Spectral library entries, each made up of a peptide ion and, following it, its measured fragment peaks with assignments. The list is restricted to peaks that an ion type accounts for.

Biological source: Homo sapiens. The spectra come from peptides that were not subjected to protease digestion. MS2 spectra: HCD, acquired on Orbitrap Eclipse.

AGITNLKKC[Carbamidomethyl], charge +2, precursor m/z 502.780
-----
763.410;999 <y6>
179.048;510 <y1>
307.144;484 <y2>
662.365;436 <y5>
382.211;433 <y6++>
133.042;368 <C(cam) immonium>
467.265;335 <y8++>
435.239;330 <y3>
548.321;266 <y4>
438.754;209 <y7++>
329.183;186 <internal ITN>
494.272;163 <p-NH3++>
343.197;141 <b4>
826.507;135 <b8>
746.387;133 <y6-NH3>
289.132;126 <y2-H2O>
493.776;121 <p-H2O++>
129.065;114 <b2>
242.147;109 <b3>
373.702;93 <y6-NH3++>
-----
Reliability: very strong

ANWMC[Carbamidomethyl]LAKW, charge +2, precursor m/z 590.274
-----
159.091;999 <W immonium>
677.351;498 <y5>
808.395;447 <y6>
994.479;421 <y7>
333.194;408 <y2>
186.087;337 <b2>
372.170;273 <b3>
205.098;254 <y1>
345.161;215 <internal C[Carbamidomethyl]LA>
200.139;195 <internal AK>
404.232;192 <y3>
169.061;183 <b2-NH3>
274.124;149 <internal C[Carbamidomethyl]L>
830.344;138 <b7-NH3>
405.166;132 <internal MC[Carbamidomethyl]L>
292.080;127 <internal MC[Carbamidomethyl]>
355.143;124 <b3-NH3>
497.739;111 <y7++>
246.127;109 <internal C[Carbamidomethyl]L-CO>
478.163;107 <internal WMC[Carbamidomethyl]>
517.310;101 <y4>
759.302;88 <b6-NH3>
489.228;81 <y7-NH3++>
847.381;78 <b7>
158.090;67 <a2>
486.194;66 <b4-NH3>
581.773;63 <p-NH3++>
473.254;50 <internal C[Carbamidomethyl]LAK>
316.167;43 <y2-NH3>
646.216;42 <b5-NH3>
503.217;40 <b4>
-----
Reliability: very strong

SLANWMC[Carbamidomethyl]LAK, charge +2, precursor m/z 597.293
-----
173.128;999 <a2>
993.462;661 <y8>
201.122;496 <b2>
808.387;294 <y6>
922.427;288 <y7>
622.305;281 <y5>
491.264;202 <y4>
588.788;119 <p-NH3++>
218.149;114 <y2>
159.091;95 <W immonium>
272.159;94 <b3>
331.234;82 <y3>
147.111;59 <y1>
129.100;58 <y1-H2O>
976.448;52 <b8>
186.086;51 <internal AN>
292.080;50 <internal MC[Carbamidomethyl]>
345.159;48 <internal C[Carbamidomethyl]LA>
386.196;40 <b4>
905.403;38 <y7-NH3>
130.085;37 <y1-NH3>
545.257;36 <y9-NH3++>
254.150;32 <b3-H2O>
588.283;31 <p-H2O++>
405.159;27 <internal MC[Carbamidomethyl]L>
497.242;24 <y8++>
461.718;24 <y7++>
-----
Reliability: very strong

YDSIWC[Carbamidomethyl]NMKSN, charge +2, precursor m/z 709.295
-----
939.376;999 <b7>
279.097;805 <b2>
136.075;771 <Y immonium>
366.130;622 <b3>
348.118;587 <b3-H2O>
753.301;493 <y6>
251.102;331 <a2>
461.188;277 <y7-H2O++>
159.091;267 <W immonium>
348.192;224 <y3>
1139.490;223 <y9>
922.354;208 <b7-NH3>
593.265;206 <y5>
173.128;202 <internal SI-CO>
479.224;186 <y4>
275.081;181 <internal C[Carbamidomethyl]N>
347.119;170 <internal WC[Carbamidomethyl]>
220.092;163 <y2>
406.122;147 <internal C[Carbamidomethyl]NM>
807.323;139 <b6-H2O>
1052.454;124 <y8>
203.065;121 <y2-NH3>
592.203;110 <internal WC[Carbamidomethyl]NM>
736.276;109 <y6-NH3>
133.060;107 <y1>
260.142;101 <internal MK>
1254.507;99 <y10>
470.195;96 <y7++>
534.214;72 <internal C[Carbamidomethyl]NMK>
665.297;68 <b5>
1122.467;61 <y9-NH3>
637.298;61 <a5>
374.185;60 <internal NMK>
921.376;58 <y7-H2O>
576.241;53 <y5-NH3>
331.163;47 <y3-NH3>
700.792;47 <p-NH3++>
246.090;46 <internal NM>
201.123;44 <internal SI>
825.325;36 <b6>
300.171;34 <internal IW>
1035.426;31 <y8-NH3>
-----
Reliability: very strong

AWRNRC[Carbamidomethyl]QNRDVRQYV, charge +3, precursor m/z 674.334
-----
668.665;999 <p-NH3+++>
664.376;319 <y5>
670.806;229 <b10-NH3++>
136.075;201 <Y immonium>
668.340;142 <p-H2O+++>
565.309;120 <y4>
159.091;111 <W immonium>
230.128;110 <a2>
679.319;71 <b10++>
258.123;66 <b2>
779.402;66 <y6>
795.881;48 <y12-NH3++>
414.222;47 <b3>
621.806;44 <b9++>
613.296;38 <b9-NH3++>
281.148;36 <y2>
720.345;36 <b11-NH3++>
528.267;35 <b4>
-----
Reliability: very strong